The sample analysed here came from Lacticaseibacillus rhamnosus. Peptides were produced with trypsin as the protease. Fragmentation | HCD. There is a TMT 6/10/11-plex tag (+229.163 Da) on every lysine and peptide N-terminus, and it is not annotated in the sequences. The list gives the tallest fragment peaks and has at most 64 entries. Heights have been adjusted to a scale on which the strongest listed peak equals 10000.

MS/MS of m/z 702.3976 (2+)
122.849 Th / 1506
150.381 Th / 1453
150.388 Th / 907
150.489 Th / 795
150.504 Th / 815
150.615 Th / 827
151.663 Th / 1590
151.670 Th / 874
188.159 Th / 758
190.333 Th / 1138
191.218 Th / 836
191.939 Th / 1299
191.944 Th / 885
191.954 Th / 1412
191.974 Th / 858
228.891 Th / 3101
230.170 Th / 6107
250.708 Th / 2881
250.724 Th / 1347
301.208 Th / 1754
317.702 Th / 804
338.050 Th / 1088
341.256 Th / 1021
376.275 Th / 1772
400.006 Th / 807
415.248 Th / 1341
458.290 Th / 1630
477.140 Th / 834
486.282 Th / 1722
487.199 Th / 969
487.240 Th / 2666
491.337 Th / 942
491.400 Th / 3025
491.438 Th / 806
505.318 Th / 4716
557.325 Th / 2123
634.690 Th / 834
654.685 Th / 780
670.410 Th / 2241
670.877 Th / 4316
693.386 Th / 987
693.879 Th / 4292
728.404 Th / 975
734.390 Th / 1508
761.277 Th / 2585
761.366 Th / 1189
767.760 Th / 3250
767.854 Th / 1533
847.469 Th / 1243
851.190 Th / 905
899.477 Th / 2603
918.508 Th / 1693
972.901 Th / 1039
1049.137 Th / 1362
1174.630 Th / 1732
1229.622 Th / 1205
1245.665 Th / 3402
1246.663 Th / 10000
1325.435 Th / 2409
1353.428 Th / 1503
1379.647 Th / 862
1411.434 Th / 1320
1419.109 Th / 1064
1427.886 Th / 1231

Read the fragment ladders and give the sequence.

With a charge of 2+, the precursor at m/z 702.3976 amounts to 1402.781 Da as a neutral molecule.

Reading from the C-terminal end, the y series starts at water plus a proton (19.018):
y1 376.275: +357.257 = K(+229.16)
y2 505.318: +129.043 = E
y4 734.390: +229.072 = maybe D + N; order not shown
y5 847.469: +113.079 = L/I
y6 918.508: +71.039 = A
From the last y ion to the whole peptide (MH+): 485.28 = tentatively Q + Q, after taking off the terminal +229.16

Here is the b series, read from the N-terminus and starting from a proton (1.007):
b1 301.208: +300.201 = A with the terminal +229.16
b2 415.248: +114.040 = N
b3 486.282: +71.034 = A
b4 557.325: +71.043 = A
b5 670.410: +113.085 = L/I
b7 899.477: +229.067 = maybe D + N; order not shown
Whole peptide (MH+, less water) minus the last b ion: 486.30 = maybe E + K(+229.16); order not shown

Combined: ANAAL[229.067]EK. These steps give only the mass of each gap. Any L could be I.

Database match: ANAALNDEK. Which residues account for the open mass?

229.067 = ND (calculated 229.070)
Calculated mass 1402.782 Da; observed 1402.781 Da.

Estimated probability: 0.99
Annotation: 230.17 whole tag | 301.21 b1+ | 376.28 y1+ | 415.25 b2+ | 458.29 a3+ | 486.28 b3+ | 505.32 y2+ | 557.33 b4+ | 670.41 b5+ | 693.39 parent-H2O++ | 693.88 parent-NH3++ | 734.39 y4+ | 847.47 y5+ | 899.48 b7+ | 918.51 y6+